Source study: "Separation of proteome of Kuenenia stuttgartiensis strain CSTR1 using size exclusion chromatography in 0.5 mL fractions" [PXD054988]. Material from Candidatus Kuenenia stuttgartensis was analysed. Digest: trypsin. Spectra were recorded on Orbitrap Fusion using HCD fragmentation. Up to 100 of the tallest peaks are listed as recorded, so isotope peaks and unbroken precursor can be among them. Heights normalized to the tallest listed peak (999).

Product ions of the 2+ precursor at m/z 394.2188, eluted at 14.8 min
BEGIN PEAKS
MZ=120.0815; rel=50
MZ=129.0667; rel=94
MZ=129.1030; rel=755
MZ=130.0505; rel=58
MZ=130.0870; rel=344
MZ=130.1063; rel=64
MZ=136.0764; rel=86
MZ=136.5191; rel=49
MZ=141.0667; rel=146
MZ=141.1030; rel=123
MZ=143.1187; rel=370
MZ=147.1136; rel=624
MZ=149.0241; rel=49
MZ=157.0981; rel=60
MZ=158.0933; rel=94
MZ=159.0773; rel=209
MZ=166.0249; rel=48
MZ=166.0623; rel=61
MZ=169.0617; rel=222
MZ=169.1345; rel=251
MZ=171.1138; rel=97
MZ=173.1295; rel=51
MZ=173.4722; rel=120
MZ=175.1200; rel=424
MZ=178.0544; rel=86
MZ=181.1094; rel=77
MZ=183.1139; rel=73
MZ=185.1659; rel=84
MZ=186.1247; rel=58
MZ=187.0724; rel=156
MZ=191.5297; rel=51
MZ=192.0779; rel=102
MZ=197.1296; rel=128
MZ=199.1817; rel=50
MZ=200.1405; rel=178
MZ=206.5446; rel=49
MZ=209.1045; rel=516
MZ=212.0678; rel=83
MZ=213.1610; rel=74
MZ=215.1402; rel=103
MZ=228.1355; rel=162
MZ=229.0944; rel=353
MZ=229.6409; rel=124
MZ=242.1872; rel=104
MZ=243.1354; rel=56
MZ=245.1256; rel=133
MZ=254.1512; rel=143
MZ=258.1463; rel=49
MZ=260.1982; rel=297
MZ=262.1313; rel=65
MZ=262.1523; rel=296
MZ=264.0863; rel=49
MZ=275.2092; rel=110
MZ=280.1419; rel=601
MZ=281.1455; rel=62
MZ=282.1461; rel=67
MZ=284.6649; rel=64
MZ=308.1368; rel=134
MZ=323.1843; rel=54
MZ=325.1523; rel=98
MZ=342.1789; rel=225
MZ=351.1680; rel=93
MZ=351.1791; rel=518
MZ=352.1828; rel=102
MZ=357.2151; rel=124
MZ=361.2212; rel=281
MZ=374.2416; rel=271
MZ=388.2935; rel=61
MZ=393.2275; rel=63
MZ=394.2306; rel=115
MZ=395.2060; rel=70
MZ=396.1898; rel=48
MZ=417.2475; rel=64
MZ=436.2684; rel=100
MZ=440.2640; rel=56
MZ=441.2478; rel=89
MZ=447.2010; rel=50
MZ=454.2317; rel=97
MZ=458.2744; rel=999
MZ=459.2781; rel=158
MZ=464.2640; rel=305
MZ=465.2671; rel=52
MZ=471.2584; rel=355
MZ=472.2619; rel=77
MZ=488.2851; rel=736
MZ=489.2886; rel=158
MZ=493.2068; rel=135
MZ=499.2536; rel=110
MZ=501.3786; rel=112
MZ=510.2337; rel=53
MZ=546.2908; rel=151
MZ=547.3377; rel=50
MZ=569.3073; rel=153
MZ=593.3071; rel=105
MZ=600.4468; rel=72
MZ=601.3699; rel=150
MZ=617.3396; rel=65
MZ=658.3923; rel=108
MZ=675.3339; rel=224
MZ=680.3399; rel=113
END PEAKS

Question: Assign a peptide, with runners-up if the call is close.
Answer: EGLNNIK (firm)

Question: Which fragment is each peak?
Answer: 129.1030 is y1-H2O; 130.0870 is y1-NH3; 130.1063 is y1-H2O iso1; 147.1136 is y1; 159.0773 is a2; 169.0617 is b2-H2O; 187.0724 is b2; 242.1872 is y2-H2O; 260.1982 is y2; 282.1461 is b3-H2O; 342.1789 is LNN internal; 357.2151 is y3-NH3; 374.2416 is y3; 396.1898 is b4-H2O; 471.2584 is y4-NH3; 472.2619 is y4-NH3 iso1; 488.2851 is y4; 489.2886 is y4 iso1; 510.2337 is b5-H2O; 601.3699 is y5; 658.3923 is y6